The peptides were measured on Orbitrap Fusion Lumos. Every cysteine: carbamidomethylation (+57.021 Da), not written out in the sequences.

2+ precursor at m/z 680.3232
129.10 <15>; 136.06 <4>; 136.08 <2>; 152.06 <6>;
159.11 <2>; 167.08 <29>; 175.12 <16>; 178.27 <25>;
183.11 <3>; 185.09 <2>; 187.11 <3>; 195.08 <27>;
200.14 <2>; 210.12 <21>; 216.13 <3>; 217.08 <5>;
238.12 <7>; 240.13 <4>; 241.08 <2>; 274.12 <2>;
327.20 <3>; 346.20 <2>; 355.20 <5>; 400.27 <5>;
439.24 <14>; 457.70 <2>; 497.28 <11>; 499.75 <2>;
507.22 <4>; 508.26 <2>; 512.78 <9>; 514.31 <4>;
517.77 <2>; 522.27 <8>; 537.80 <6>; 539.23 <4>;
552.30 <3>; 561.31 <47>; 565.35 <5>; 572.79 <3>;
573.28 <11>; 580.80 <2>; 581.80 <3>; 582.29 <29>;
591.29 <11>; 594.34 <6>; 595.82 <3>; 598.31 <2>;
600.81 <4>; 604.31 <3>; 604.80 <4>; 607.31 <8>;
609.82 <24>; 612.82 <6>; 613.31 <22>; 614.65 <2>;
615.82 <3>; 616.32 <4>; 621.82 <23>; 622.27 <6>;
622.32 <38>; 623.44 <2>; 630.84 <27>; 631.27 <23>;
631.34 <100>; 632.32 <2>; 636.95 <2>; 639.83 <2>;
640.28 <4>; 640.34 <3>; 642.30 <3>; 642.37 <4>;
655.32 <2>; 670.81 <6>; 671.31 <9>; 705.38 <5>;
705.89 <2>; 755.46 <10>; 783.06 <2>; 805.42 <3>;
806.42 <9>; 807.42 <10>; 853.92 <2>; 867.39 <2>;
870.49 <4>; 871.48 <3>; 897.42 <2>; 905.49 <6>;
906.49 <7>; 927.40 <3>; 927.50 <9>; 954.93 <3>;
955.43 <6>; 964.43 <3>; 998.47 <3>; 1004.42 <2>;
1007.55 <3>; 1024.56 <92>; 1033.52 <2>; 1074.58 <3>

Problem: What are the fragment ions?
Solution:
ion	m/z
y1	175.12
y3	400.27
y4	514.31
y5	642.37
y6	755.46
y7	870.49
y8	927.50
y9	1024.56
y9++	512.78
y10++	561.31
y4-NH3	497.28
y10-H2O++	552.30
y11-H3PO4++	595.82
b3-H3PO4	238.12
b6-H3PO4	507.22
precursor-H3PO4++	631.34
y7 M+1	871.48

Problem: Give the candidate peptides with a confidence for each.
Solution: AS[Phospho]PPGDLQNPKR
Posterior probability: 99%